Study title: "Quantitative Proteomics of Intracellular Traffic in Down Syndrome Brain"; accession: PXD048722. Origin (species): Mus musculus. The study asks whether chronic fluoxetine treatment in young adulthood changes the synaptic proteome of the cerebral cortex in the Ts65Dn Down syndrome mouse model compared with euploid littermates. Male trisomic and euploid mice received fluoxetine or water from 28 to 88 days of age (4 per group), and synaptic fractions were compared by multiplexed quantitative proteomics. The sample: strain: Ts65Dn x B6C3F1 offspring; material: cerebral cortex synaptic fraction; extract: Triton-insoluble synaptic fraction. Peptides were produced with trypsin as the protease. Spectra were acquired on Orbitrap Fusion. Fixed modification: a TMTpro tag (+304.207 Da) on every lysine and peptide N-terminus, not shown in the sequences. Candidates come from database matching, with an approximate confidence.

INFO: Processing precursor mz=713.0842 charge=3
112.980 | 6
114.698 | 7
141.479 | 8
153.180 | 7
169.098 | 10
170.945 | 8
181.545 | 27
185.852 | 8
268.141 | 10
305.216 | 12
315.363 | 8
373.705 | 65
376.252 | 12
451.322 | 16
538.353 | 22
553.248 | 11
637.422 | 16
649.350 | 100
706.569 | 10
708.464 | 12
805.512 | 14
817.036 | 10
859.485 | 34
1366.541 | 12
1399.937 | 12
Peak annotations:
451.32: y1 +K
538.35: y2 +S
637.42: y3 +V
708.46: y4 +A
805.51: y5 +P
376.25: b1 +A
649.35: b4 +ASD
859.49: b6 +PL
169.10: int. PA
305.22: intact tag
Proposed peptides:
#1 AASDPLLSSVSPAVSK [near certain]
Chemical formula: C82[13C]14H163N19[15N]4O30
Monoisotopic mass: 2136.2287 Da
Backbone bonds with an ion: 8 of 15
Protein match: Transcription factor E3 (Tfe3, Q64092)
Position in protein: 543-558
Taxon: Mus musculus
Order not shown by the fragments: A2-D4, P5-L6, L7-S11